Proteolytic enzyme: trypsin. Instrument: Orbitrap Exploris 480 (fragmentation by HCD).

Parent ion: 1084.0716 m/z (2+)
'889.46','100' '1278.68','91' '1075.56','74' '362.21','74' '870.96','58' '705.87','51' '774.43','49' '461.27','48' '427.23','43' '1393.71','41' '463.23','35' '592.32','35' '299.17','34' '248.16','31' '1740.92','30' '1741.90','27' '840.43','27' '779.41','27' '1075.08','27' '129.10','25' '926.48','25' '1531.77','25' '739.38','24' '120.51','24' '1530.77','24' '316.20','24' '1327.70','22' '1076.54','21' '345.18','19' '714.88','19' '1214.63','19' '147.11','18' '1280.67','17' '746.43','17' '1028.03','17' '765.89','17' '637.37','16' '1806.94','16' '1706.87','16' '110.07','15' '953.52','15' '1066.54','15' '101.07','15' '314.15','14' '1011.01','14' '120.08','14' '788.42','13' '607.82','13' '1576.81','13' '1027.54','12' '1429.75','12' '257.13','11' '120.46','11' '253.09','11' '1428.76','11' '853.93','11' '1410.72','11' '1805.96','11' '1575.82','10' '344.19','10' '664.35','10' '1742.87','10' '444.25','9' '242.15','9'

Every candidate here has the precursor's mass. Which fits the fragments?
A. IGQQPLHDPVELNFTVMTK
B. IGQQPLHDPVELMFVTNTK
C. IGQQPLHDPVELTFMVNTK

Best fit: C

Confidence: 99%
Ions assigned: {"y1": 147.11, "y2": 248.16, "y3": 362.21, "y4": 461.27, "y5": 592.32, "y6": 739.38, "y7": 840.43, "y8": 953.52, "y11": 1278.68, "y12": 1393.71, "y13": 1530.77, "y13(2+)": 765.89, "y15": 1740.92, "y15(2+)": 870.96, "y18(2+)": 1027.54, "b3": 299.17, "b4": 427.23, "b6": 637.37, "b7": 774.43, "b8": 889.46, "b11": 1214.63, "b11(2+)": 607.82, "b12": 1327.70, "b12(2+)": 664.35, "b13": 1428.76, "b13(2+)": 714.88, "b14": 1575.82, "b14(2+)": 788.42, "b15": 1706.87, "b15(2+)": 853.93, "b16": 1805.96, "b18(2+)": 1011.01, "y1-H2O": 129.10, "y3-H2O": 344.19, "y3-NH3": 345.18, "y4-NH3": 444.25, "y16-NH3(2+)": 926.48, "b13-H2O(2+)": 705.87, "b14-H2O(2+)": 779.41, "a7": 746.43, "precursor-H2O(2+)": 1075.08, "precursor-NH3(2+)": 1075.56, "int(HD)": 253.09, "int(QQ)": 257.13, "int(GQQ)": 314.15, "int(PLHD)": 463.23, "imm(Q)": 101.07, "imm(H)": 110.07, "imm(F)": 120.08, "y13+i": 1531.77, "b14+i": 1576.81, "b16+i": 1806.94}